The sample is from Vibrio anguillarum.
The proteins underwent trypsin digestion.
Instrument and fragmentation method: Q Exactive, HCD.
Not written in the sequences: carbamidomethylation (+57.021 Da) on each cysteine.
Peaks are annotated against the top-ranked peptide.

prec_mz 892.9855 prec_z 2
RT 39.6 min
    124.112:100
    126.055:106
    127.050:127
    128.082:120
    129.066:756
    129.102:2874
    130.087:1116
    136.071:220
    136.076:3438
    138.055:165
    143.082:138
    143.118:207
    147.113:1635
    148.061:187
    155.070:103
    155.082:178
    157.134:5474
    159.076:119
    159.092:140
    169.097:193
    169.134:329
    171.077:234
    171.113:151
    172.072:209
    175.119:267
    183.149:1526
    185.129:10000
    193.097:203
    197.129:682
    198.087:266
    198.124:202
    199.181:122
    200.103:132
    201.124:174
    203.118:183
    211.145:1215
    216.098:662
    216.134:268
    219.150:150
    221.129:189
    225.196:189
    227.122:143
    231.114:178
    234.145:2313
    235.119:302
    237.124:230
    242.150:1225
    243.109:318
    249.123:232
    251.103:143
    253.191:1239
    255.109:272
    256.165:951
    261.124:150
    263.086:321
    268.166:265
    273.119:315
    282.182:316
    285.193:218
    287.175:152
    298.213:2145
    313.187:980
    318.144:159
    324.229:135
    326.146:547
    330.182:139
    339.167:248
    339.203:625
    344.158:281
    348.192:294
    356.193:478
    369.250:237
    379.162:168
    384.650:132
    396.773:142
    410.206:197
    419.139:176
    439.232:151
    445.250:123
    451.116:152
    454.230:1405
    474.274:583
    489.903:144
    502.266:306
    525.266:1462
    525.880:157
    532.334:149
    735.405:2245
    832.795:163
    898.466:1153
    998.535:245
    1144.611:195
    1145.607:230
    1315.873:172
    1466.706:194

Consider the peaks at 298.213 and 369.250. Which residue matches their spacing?
The step is 71.037; alanine (A) has residue mass 71.037 and matches it.

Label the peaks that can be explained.
147.11: y(1)
234.15: y(2)
454.23: y(4)
525.27: y(5)
735.41: y(7)
898.47: y(8)
1144.61: y(10)
185.13: b(2)
298.21: b(3)
369.25: b(4)
129.10: y(1)-H2O
130.09: y(1)-NH3
216.13: y(2)-H2O
157.13: a(2)
129.07: int. AG
172.07: int. GN
183.15: int. PI-CO
198.09: int. NT-H2O
211.15: int. PI
216.10: int. NT
221.13: int. TF-CO
231.11: int. TF-H2O
242.15: int. IAG
243.11: int. AGN
249.12: int. TF
251.10: int. YS
255.11: int. GNT-H2O
256.17: int. AIA
261.12: int. YP
273.12: int. GNT
282.18: int. PIA
313.19: int. AIAG
330.18: int. TFV-H2O
339.20: int. PIAG
344.16: int. AGNT
348.19: int. TFV
356.19: int. IAGN
379.16: int. AGYS
410.21: int. FVY
502.27: int. PIAGY
136.08: imm. Y
1145.61: y(10) iso1

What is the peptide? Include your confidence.
LAIAGNTFVYPIAGYSK (prob. 99%)

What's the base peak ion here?
What appears at m/z 185.129 is b(2), namely the first 2 residues (LA), charge 1+.

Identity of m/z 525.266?
At m/z 525.266: y(5), corresponding to the last 5 residues (AGYSK), charge 1+.

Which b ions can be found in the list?
b2, b3 and b4.